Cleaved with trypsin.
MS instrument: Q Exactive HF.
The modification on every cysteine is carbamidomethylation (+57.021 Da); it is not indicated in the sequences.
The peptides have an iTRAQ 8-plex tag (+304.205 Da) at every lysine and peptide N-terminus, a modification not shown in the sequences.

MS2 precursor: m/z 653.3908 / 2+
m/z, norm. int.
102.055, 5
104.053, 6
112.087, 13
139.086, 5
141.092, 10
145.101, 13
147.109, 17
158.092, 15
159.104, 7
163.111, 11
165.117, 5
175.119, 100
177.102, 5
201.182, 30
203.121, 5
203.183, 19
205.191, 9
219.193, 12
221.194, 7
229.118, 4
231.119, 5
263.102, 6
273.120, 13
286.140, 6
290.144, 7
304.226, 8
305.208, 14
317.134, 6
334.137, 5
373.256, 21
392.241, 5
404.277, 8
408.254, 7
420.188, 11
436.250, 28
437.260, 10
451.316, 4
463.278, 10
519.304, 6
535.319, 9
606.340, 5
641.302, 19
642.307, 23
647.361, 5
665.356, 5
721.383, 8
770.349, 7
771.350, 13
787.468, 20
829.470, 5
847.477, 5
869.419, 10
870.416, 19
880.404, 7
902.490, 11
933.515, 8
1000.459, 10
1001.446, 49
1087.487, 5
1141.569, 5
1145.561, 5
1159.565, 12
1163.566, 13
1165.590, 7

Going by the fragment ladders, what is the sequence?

Given a precursor m/z of 653.3908 and a charge of 2+, the neutral mass equals 1304.767 Da.

Start at 19.018 (water plus a proton) and follow the y series from the C-terminus:
y1 175.119: +156.101 = R
y3 373.256: +198.137 = a gap consistent with V + V
y 787.468: +414.212 = a gap, not read here
y 902.490: +115.022 = D
Last y ion to MH+: 403.28 = V with the terminal +304.21

b series, N-terminal end first, starting from the mass of a proton (1.007):
b1 404.277: +403.270 = V with the terminal +304.21
b2 519.304: +115.027 = D
b3 606.340: +87.036 = S
b 933.515: +327.175 = a gap, not read here
Gap from the last b ion to MH+ - H2O: 354.25 = a gap, not read here

Sequence with mass gaps: VDS[327.175 Da][198.137 Da]R.

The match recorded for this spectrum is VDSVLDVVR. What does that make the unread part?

Gap 327.175 -> VLD (327.179)
Gap 198.137 -> VV (198.137)
Its calculated mass is 1304.761 Da, and the precursor gives 1304.767.

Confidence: 90%
Ion assignments: 112.09: imm R-NH3 | 158.09: y1-NH3 | 175.12: y1 | 373.26: y3 | 404.28: b1 | 519.30: b2 | 606.34: b3 | 787.47: y7 | 902.49: y8 | 933.52: b6